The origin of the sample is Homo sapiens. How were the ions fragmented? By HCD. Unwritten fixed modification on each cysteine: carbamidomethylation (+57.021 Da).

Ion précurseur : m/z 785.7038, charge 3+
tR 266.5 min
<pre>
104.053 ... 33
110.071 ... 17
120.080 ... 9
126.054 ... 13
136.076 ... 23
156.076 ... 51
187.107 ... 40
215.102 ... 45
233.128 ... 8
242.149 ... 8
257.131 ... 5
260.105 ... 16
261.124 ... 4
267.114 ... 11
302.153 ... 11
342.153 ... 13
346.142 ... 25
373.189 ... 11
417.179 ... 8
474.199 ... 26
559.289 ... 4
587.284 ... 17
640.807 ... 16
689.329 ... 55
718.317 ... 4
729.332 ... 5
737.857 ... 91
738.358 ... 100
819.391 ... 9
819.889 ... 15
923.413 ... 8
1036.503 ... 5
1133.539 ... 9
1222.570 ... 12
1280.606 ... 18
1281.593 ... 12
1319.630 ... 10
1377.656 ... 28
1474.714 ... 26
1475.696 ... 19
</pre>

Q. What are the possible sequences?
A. DVMAGLMYPPPLYDAHELWH
How sure: 0.99

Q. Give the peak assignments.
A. 104.053: immonium M; 110.071: immonium H; 136.076: immonium Y; 156.076: y1; 187.107: a2; 215.102: b2; 233.128: int YP-CO; 242.149: int AGL; 260.105: int MAG; 261.124: int YP; 302.153: int VMA; 342.153: y2; 346.142: b3; 373.189: int MAGL; 417.179: b4; 474.199: b5; 559.289: a6; 587.284: b6; 640.807: y10²⁺; 689.329: y11²⁺; 718.317: b7; 737.857: y12²⁺; 738.358: y12²⁺ iso1; 819.391: y13²⁺; 819.889: y13²⁺ iso1; 1280.606: y10; 1377.656: y11; 1474.714: y12

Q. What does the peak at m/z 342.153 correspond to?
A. Assignment for m/z 342.153: y2, i.e. the last 2 residues (WH), charge 1+.

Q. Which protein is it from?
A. Annexin A10 (ANXA10, Q9UJ72), residues 81 to 100.

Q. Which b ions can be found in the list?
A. b2, b3, b4, b5, b6 and b7.

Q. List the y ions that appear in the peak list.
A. y1, y2, y10, y11, y12 and y13.